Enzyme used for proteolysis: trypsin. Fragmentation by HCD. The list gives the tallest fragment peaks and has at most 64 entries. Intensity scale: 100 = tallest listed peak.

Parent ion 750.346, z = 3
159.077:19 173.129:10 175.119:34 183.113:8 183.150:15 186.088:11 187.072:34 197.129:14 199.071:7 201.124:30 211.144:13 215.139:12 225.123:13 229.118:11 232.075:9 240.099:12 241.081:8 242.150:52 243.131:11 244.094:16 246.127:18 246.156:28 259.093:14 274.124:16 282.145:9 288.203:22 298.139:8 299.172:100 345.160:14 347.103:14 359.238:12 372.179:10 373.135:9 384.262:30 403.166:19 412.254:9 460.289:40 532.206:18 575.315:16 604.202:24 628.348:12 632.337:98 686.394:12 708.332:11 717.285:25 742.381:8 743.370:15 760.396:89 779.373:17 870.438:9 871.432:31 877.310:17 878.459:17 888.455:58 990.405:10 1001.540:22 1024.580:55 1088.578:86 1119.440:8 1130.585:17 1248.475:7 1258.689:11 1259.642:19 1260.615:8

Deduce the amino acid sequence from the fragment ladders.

At charge 3+, a precursor m/z of 750.346 gives a neutral mass of 2248.016 Da.

y series (read from the C-terminus; start 19.018, water plus a proton):
y1 175.119: +156.101 = R
y2 246.156: +71.037 = A
y3 359.238: +113.082 = L/I
y4 460.289: +101.051 = T
y5 575.315: +115.026 = D
y6 632.337: +57.022 = G
y7 760.396: +128.059 = Q
y8 888.455: +128.059 = Q
y9 1001.540: +113.085 = L/I
y10 1130.585: +129.045 = E
Delta mass, final y ion to intact peptide (MH+): 1118.44 = an unresolved gap

b ladder, read from the N-terminal end, beginning with a proton (1.007):
b ion 187.072: +186.065 = a gap (could be W, or A + D, or E + G, in either order)
b ion 244.094: +57.022 = G
b ion 373.135: +129.041 = E
b ion 604.202: +231.067 = a gap (could be A + C(+57.02), in either order)
b ion 717.285: +113.083 = L/I
b ion 877.310: +160.025 = C(+57.02)
b ion 990.405: +113.095 = L/I
b ion 1119.440: +129.035 = E
b ion 1248.475: +129.035 = E

Combined: [186.065 Da]GE[231.067 Da]LC(cam)LEELQQGDTLAR. These steps give only the mass of each gap. Mass does not tell L from I, so L stands for either.

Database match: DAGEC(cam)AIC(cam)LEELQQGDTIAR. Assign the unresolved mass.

DA accounts for the 186.065 gap (calc. 186.064).
C(cam)A accounts for the 231.067 gap (calc. 231.068).
The peptide's calculated mass is 2248.010 Da.

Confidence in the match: 0.99
Explained peaks:
632.337	y6
760.396	y7
888.455	y8
242.150	int(LQ)
460.289	y4
175.119	y1
187.072	b2
871.432	y8-NH3
246.156	y2
717.285	b7
604.202	b6
1001.540	y9
403.166	int(C(cam)LE)
159.077	a2
246.127	int(IC(cam)-CO)
532.206	int(C(cam)LEE)
877.310	b8
1130.585	y10
575.315	y5
244.094	b3
274.124	int(IC(cam))
743.370	y7-NH3
345.160	int(C(cam)AI)
347.103	int(GEC(cam))
259.093	int(EE)
197.129	int(TI-H2O)
359.238	y3
215.139	int(TI)
186.088	int(QG)
990.405	b9
372.179	int(LEE)
870.438	y8-H2O
373.135	b4
232.075	int(C(cam)A)
241.081	int(EE-H2O)
742.381	y7-H2O
1119.440	b10
1248.475	b11